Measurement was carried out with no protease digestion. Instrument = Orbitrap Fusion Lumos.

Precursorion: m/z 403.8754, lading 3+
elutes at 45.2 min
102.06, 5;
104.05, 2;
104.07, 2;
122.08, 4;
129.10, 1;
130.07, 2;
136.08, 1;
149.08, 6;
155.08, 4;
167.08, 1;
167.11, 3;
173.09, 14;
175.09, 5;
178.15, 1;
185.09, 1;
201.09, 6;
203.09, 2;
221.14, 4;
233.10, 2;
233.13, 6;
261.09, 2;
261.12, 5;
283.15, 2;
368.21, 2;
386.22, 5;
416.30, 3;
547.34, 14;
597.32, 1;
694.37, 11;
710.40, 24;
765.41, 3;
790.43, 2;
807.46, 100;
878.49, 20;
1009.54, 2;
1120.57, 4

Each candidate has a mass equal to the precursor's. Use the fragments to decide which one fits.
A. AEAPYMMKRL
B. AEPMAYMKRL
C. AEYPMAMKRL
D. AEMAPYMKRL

Answer: D

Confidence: firm
Explained peaks: 807.46 -> y6; 710.40 -> y5; 878.49 -> y7; 547.34 -> y4; 173.09 -> a2; 201.09 -> b2; 233.13 -> int(PY-CO); 261.12 -> int(PY); 175.09 -> int(MA-CO); 102.06 -> Imm-E; 1120.57 -> y9-H2O; 416.30 -> y3; 233.10 -> int(EM-CO); 1009.54 -> y8; 203.09 -> int(MA); 790.43 -> y6-NH3; 104.05 -> Imm-M; 261.09 -> int(EM); 136.08 -> Imm-Y